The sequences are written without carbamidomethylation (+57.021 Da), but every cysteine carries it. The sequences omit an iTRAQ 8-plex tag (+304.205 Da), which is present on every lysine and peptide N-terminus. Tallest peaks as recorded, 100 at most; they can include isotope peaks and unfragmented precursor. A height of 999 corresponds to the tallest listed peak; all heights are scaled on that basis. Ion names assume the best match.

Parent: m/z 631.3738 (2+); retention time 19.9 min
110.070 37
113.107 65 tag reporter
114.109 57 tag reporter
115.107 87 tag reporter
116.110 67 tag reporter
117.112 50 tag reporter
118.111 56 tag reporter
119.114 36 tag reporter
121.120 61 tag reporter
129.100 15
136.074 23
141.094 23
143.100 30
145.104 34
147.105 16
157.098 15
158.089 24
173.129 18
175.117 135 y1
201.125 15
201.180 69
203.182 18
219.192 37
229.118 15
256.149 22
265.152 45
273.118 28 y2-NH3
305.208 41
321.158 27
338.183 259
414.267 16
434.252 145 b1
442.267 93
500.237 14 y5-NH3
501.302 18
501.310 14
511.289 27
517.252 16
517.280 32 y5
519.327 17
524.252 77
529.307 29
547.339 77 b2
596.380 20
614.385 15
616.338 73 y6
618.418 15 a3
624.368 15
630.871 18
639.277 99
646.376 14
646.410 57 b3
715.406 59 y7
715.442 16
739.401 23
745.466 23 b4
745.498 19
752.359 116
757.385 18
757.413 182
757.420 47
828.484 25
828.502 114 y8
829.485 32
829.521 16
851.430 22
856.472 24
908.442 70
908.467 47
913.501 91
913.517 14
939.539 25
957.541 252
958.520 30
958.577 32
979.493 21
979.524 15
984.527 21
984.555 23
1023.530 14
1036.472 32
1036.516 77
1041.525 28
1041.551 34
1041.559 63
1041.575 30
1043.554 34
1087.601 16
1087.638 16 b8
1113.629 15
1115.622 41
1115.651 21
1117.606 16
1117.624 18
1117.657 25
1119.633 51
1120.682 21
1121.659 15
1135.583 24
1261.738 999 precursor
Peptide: ELVVGGLDR
Confidence: 0.99
Could also be: none
Modifications: only the fixed ones
Chemical formula: C48[13C]7H96N15[15N]O17
Mass error: -1.1 ppm
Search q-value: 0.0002
Observed mass: 1260.733 Da
Residues the ladder does not order: G5-D8
Looks chimeric with: HSIDVGAGVIDADYR, 3+, precursor 631.33. Ions: y2 338.183, b2 529.307, y5 639.277, y6 752.359, b4 757.413, y7 851.430, y8 908.442, b6 913.501, b8 1041.559

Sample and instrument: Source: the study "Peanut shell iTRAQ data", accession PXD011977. In terms of species, the sample is from Arachis hypogaea. Recorded for this sample: run type: fraction series; material: shell; extract: high-pH reversed-phase peptide fraction; itraq channels: mixed treatment conditions. Proteolysis: trypsin. The spectra were recorded on TripleTOF 5600.